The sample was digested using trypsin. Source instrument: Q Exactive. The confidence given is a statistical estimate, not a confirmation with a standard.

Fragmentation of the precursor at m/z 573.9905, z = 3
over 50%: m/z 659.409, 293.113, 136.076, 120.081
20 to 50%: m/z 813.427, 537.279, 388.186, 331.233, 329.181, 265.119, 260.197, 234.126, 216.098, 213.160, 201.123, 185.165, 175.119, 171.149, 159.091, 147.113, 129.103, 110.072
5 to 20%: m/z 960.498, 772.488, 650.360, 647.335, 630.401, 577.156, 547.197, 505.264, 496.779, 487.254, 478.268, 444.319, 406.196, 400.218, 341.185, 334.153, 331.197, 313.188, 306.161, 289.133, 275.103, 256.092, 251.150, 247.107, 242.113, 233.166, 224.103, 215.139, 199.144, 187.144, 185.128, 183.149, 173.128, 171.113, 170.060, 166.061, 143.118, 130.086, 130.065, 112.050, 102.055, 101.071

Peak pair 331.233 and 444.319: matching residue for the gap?
The separation is 113.086, consistent with leucine or isoleucine (L/I) at residue mass 113.084.

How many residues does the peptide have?
Its length is 16 residues.

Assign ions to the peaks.
y1 = 147.113 | y2 = 260.197 | y3 = 331.233 | y4 = 444.319 | y6 = 659.409 | y7 = 772.488 | b2 = 293.113 | b3 = 406.196 | b4 = 505.264 | y1-H2O = 129.103 | y1-NH3 = 130.086 | b2-H2O = 275.103 | b3-H2O = 388.186 | b4-H2O = 487.254 | a1 = 102.055 | a2 = 265.119 | QIA internal = 313.188 | LSQ internal = 329.181 | SQIA internal = 400.218 | imm. Q = 101.071 | imm. Y = 136.076

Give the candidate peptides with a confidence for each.
EYIVVAGDTLSQIALK (very high, 99%)